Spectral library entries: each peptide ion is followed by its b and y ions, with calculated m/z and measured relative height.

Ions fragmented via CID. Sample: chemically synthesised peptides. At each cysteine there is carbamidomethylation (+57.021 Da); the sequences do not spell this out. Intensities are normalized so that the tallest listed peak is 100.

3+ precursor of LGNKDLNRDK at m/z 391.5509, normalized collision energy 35
760.395 (1.0)(y6) 645.368 (1.0)(y5) 532.284 (4.0)(y4) 530.281 (76.0)(y9++) 528.278 (32.0)(b5) 513.770 (46.0)(b9++) 501.770 (25.0)(y8++) 456.257 (2.0)(b8++)
444.749 (4.0)(y7++) 418.241 (1.0)(y3) 413.251 (4.0)(b4) 380.701 (3.0)(y6++) 323.188 (100.0)(y5++) 285.156 (1.0)(b3) 262.140 (1.0)(y2) 171.113 (3.0)(b2)
147.113 (4.0)(y1)

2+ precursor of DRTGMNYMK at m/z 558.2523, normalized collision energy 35
969.392 (28.0)(b8) 844.369 (5.0)(y7) 838.351 (28.0)(b7) 743.321 (2.0)(y6) 675.288 (9.0)(b6) 500.739 (100.0)(y8++) 485.199 (1.0)(b8++) 441.217 (4.0)(y3)
430.204 (1.0)(b4) 419.679 (5.0)(b7++) 373.183 (2.0)(b3) 278.153 (5.0)(y2) 272.135 (1.0)(b2)

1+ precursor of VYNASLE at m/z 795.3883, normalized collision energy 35
696.320 (1.6)(y6) 648.335 (100.0)(b6) 535.251 (27.4)(b5) 533.257 (14.5)(y5) 448.219 (24.2)(b4) 419.214 (6.5)(y4) 377.182 (14.5)(b3) 263.139 (1.6)(b2)
261.145 (1.6)(y2)

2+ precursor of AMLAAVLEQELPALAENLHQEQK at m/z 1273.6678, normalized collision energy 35
1990.024 (6.0)(y17) 1878.004 (8.0)(b18) 1876.940 (7.0)(y16) 1747.897 (5.0)(y15) 1619.839 (10.0)(y14) 1521.834 (1.0)(b15) 1490.796 (22.0)(y13) 1450.797 (1.0)(b14)
1377.712 (100.0)(y12) 1337.713 (2.0)(b13) 1280.659 (2.0)(y11) 1209.622 (10.0)(y10) 1200.615 (1.0)(b22++) 1172.629 (2.0)(y21++) 1169.623 (11.0)(b11) 1116.087 (2.0)(y20++)
1096.538 (19.0)(y9) 1080.568 (4.0)(y19++) 1056.539 (22.0)(b10) 1045.050 (3.0)(y18++) 1025.501 (8.0)(y8) 1008.035 (2.0)(b19++) 995.516 (3.0)(y17++) 927.497 (5.0)(b9)
896.458 (7.0)(y7) 799.438 (7.0)(b8) 782.416 (3.0)(y6) 670.396 (7.0)(b7) 669.331 (7.0)(y5) 557.312 (6.0)(b6) 532.273 (2.0)(y4) 458.243 (2.0)(b5)

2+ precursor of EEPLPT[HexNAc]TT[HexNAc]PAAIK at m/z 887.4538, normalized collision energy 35
1515.815 (3.0)(y11) 1305.678 (77.0)(y9) 1208.626 (2.0)(y8) 904.499 (4.0)(y7) 870.409 (3.0)(b6) 803.451 (6.0)(y6) 758.411 (100.0)(y11++) 653.343 (24.0)(y9++)
566.282 (1.0)(b5) 499.324 (17.0)(y5) 469.229 (30.0)(b4) 452.753 (3.0)(y7++) 356.145 (4.0)(b3) 331.234 (2.0)(y3) 260.197 (1.0)(y2) 259.092 (2.0)(b2)

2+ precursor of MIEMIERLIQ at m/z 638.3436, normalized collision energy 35
1144.639 (1.4)(y9) 1129.611 (53.4)(b9) 1031.555 (6.8)(y8) 1016.527 (31.5)(b8) 903.443 (6.8)(b7) 902.513 (2.7)(y7) 771.472 (2.7)(y6) 747.342 (2.7)(b6)
658.388 (2.7)(y5) 618.299 (6.8)(b5) 572.823 (16.4)(y9++) 565.309 (100.0)(b9++) 529.346 (2.7)(y4) 516.281 (8.2)(y8++) 508.767 (23.3)(b8++) 505.215 (1.4)(b4)
452.225 (4.1)(b7++) 374.174 (4.1)(b3) 373.245 (2.7)(y3) 260.160 (5.5)(y2)

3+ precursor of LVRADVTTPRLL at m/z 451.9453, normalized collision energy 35
856.489 (1.0)(b8) 755.441 (2.0)(b7) 700.435 (1.0)(y6) 654.393 (3.0)(b6) 599.388 (7.0)(y5) 555.325 (1.0)(b5) 498.340 (26.0)(y4) 440.298 (100.0)(b4)
428.748 (8.0)(b8++) 378.224 (6.0)(b7++) 369.261 (2.0)(b3) 350.721 (2.0)(y6++) 327.700 (1.0)(b6++) 300.197 (4.0)(y5++) 249.674 (5.0)(y4++)

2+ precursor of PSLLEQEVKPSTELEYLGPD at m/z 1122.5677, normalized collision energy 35
1957.016 (14.0)(b17) 1946.959 (1.0)(y17) 1843.932 (19.0)(b16) 1833.875 (2.0)(y16) 1704.833 (5.0)(y15) 1680.869 (28.0)(b15) 1576.774 (7.0)(y14) 1551.826 (11.0)(b14)
1447.731 (14.0)(y13) 1438.742 (11.0)(b13) 1348.663 (34.0)(y12) 1309.700 (5.0)(b12) 1220.568 (75.0)(y11) 1208.652 (5.0)(b11) 1074.041 (6.0)(y19++) 1056.049 (5.0)(b19++)
1036.483 (3.0)(y9) 1030.525 (2.0)(y18++) 1024.567 (87.0)(b9) 1007.523 (18.0)(b18++) 979.012 (35.0)(b17++) 973.983 (5.0)(y17++) 935.436 (6.0)(y8) 922.470 (35.0)(b16++)
917.441 (5.0)(y16++) 896.472 (100.0)(b8) 852.920 (2.0)(y15++) 840.938 (9.0)(b15++) 806.393 (4.0)(y7) 797.404 (32.0)(b7) 788.891 (2.0)(y14++) 776.417 (4.0)(b14++)
693.309 (4.0)(y6) 668.361 (20.0)(b6) 655.354 (1.0)(b12++) 564.266 (14.0)(y5) 540.303 (16.0)(b5) 411.260 (6.0)(b4) 401.203 (9.0)(y4)

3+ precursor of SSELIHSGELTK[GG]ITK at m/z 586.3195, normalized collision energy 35
1154.569 (3.0)(b11) 1090.610 (3.0)(y9) 1053.521 (6.0)(b10) 1003.578 (2.0)(y8) 946.557 (3.0)(y7) 940.437 (17.0)(b9) 835.460 (10.0)(y14++) 817.514 (15.0)(y6)
811.394 (3.0)(b8) 805.923 (26.0)(b14++) 791.944 (100.0)(y13++) 755.399 (16.0)(b13++) 754.373 (2.0)(b7) 727.422 (80.0)(y12++) 704.430 (33.0)(y5) 698.857 (7.0)(b12++)
670.880 (63.0)(y11++) 667.341 (7.0)(b6) 614.338 (27.0)(y10++) 603.382 (23.0)(y4) 577.788 (40.0)(b11++) 545.809 (5.0)(y9++) 530.282 (17.0)(b5) 527.264 (13.0)(b10++)
502.293 (4.0)(y8++) 473.782 (6.0)(y7++) 470.722 (15.0)(b9++) 417.198 (10.0)(b4) 409.261 (16.0)(y6++) 406.201 (2.0)(b8++) 377.690 (1.0)(b7++) 361.245 (11.0)(y3)
352.719 (10.0)(y5++) 304.114 (10.0)(b3) 302.195 (1.0)(y4++) 248.160 (8.0)(y2) 175.071 (6.0)(b2)

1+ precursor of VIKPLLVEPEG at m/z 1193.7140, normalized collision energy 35
1118.682 (15.0)(b10) 989.639 (3.0)(b9) 981.562 (19.0)(y9) 892.587 (100.0)(b8) 853.467 (31.0)(y8) 763.544 (32.0)(b7) 664.476 (15.0)(b6) 551.392 (17.0)(b5)

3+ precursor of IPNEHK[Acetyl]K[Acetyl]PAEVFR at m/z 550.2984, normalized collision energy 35
931.500 (11.0)(b7) 888.494 (2.4)(y7) 768.402 (100.0)(y12++) 761.394 (3.7)(b6) 719.875 (34.2)(y11++) 718.388 (61.0)(y6) 664.354 (2.4)(b11++) 662.854 (1.2)(y10++)
621.336 (4.9)(y5) 614.820 (3.7)(b10++) 598.333 (3.7)(y9++) 591.289 (6.1)(b5) 529.803 (17.1)(y8++) 514.780 (3.7)(b8++) 466.253 (58.5)(b7++) 454.230 (1.2)(b4)
444.751 (6.1)(y7++) 421.256 (6.1)(y3) 381.201 (2.4)(b6++) 359.698 (25.6)(y6++) 322.187 (1.2)(y2) 211.144 (2.4)(b2) 175.119 (1.2)(y1)

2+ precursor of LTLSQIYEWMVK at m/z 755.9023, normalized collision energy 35
1364.692 (26.3)(b11) 1296.666 (22.4)(y10) 1265.623 (9.2)(b10) 1183.582 (32.9)(y9) 1134.583 (15.8)(b9) 1096.550 (30.3)(y8) 968.491 (55.3)(y7) 948.504 (14.5)(b8)
855.407 (100.0)(y6) 819.461 (9.2)(b7) 699.360 (22.4)(y11++) 692.344 (42.1)(y5) 656.398 (29.0)(b6) 648.836 (39.5)(y10++) 592.294 (5.3)(y9++) 563.301 (38.2)(y4)
548.778 (7.9)(y8++) 543.314 (18.4)(b5) 484.749 (6.6)(y7++) 428.207 (2.6)(y6++) 415.255 (6.6)(b4) 377.222 (23.7)(y3) 328.223 (2.6)(b3) 246.181 (5.3)(y2)

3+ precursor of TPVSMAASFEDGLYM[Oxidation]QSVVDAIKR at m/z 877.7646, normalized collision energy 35
1495.794 (5.0)(y13) 1469.662 (1.0)(b14) 1325.688 (4.0)(y11) 1306.598 (4.0)(b13) 1265.620 (2.0)(y23++) 1229.087 (2.0)(b23++) 1217.093 (35.0)(y22++) 1193.514 (2.0)(b12)
1167.559 (100.0)(y21++) 1162.625 (6.0)(y10) 1136.493 (10.0)(b11) 1124.043 (42.0)(y20++) 1058.523 (84.0)(y19++) 1023.004 (79.0)(y18++) 1021.466 (3.0)(b10) 1015.589 (7.0)(y9)
987.485 (67.0)(y17++) 943.969 (31.0)(y16++) 892.423 (2.0)(b9) 887.531 (6.0)(y8) 805.914 (12.0)(y14++) 800.499 (7.0)(y7) 748.401 (22.0)(y13++) 745.355 (4.0)(b8)
719.890 (2.0)(y12++) 701.430 (9.0)(y6) 663.348 (7.0)(y11++) 658.323 (6.0)(b7) 602.362 (7.0)(y5) 587.286 (7.0)(b6) 581.816 (4.0)(y10++) 516.249 (3.0)(b5)
508.298 (1.0)(y9++) 487.335 (12.0)(y4) 444.269 (2.0)(y8++) 416.298 (1.0)(y3) 385.208 (3.0)(b4) 303.214 (2.0)(y2) 298.176 (5.0)(b3)

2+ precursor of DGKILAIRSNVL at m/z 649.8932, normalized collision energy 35
1068.616 (3.0)(b10) 998.636 (47.0)(y9) 954.573 (2.0)(b9) 885.552 (100.0)(y8) 867.541 (12.0)(b8) 772.468 (63.0)(y7) 711.440 (15.0)(b7) 701.430 (36.0)(y6)
598.356 (17.0)(b6) 592.380 (25.0)(y11++) 588.346 (28.0)(y5) 584.346 (63.0)(b11++) 563.869 (14.0)(y10++) 534.812 (15.0)(b10++) 527.319 (45.0)(b5) 499.821 (4.0)(y9++)
477.790 (2.0)(b9++) 434.274 (2.0)(b8++) 414.235 (35.0)(b4) 386.737 (2.0)(y7++) 301.151 (12.0)(b3) 299.682 (2.0)(b6++)